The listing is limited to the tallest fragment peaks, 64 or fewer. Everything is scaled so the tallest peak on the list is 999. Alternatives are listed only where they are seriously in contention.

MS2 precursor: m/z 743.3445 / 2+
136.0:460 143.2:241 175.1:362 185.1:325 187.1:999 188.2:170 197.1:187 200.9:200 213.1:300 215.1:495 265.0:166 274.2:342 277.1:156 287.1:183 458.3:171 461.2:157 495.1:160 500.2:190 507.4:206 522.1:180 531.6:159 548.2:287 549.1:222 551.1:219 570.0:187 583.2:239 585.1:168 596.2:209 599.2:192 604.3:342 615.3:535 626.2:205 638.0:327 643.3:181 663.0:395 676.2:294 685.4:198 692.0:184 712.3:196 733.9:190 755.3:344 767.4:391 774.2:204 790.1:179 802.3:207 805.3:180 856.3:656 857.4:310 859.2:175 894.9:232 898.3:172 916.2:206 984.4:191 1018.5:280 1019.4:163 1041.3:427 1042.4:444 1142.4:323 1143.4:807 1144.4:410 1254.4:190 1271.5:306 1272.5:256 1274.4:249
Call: TLETGQTC(cam)FWSR
Match probability: 0.99
Runners-up: none close
Modifications: carbamidomethylation on C8; Monoisotopic mass: 1484.6718 Da; Error: +1.8 ppm; Share of listed intensity explained: 27%; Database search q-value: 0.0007; Protein match: Histidine biosynthesis bifunctional protein HisIE (hisI, Q111A0); Taxon: Trichodesmium erythraeum; Observed mass: 1484.674 Da; Stretches of unproven order: T1-L2, C8-S11
Ions assigned:
175.1 → y1
187.1 → a2
197.1 → b2-18
215.1 → b2
755.3 → y5
856.3 → y6
857.4 → y6 13C
984.4 → y7
1041.3 → y8
1142.4 → y9
1271.5 → y10
1272.5 → y10 13C

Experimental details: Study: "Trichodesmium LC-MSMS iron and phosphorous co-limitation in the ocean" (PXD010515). The biological source of the sample is Trichodesmium erythraeum IMS101. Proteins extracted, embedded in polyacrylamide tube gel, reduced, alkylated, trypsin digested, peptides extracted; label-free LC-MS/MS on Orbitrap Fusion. Conditions of this sample: strain: IMS101. Digestion protease: trypsin. MS/MS acquired on Orbitrap Fusion. Expect fragment mass errors of up to 0.5 m/z.